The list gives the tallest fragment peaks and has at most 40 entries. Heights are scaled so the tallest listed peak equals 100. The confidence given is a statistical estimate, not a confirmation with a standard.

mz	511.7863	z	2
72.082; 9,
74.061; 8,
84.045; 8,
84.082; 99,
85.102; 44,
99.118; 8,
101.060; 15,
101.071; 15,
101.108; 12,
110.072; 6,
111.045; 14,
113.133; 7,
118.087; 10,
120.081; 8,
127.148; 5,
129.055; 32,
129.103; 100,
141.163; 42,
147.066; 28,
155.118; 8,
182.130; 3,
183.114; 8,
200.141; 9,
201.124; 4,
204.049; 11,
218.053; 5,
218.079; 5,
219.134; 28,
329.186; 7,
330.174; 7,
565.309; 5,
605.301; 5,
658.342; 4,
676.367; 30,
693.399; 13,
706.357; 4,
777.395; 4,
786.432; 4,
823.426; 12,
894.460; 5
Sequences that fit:
- KAFSNKQTV (99%)
Modifications: none | Formula: C45H75N13O14 | Error: +2.3 ppm | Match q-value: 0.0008 | Taxon: Homo sapiens | Measured neutral mass: 1021.558 Da | Order not shown by the fragments: F3-K6
Fragment assignments:
- 72.082: imm(V)
- 74.061: imm(T)
- 84.045: imm(Q-17)
- 84.082: imm(K-17)
- 101.071: imm(Q)
- 101.108: a1
- 118.087: y1
- 120.081: imm(F)
- 182.130: b2-18
- 183.114: b2-17
- 200.141: b2
- 201.124: y2-18
- 219.134: y2
- 329.186: y3-18
- 330.174: b6-17^2+
- 658.342: y6-18
- 676.367: b6
- 786.432: b7-18
- 823.426: y7
- 894.460: y8

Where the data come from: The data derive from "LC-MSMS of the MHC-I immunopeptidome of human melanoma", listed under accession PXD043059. The sample derives from Homo sapiens. The spectra come from peptides that were not subjected to protease digestion. Data were collected on orbitrap.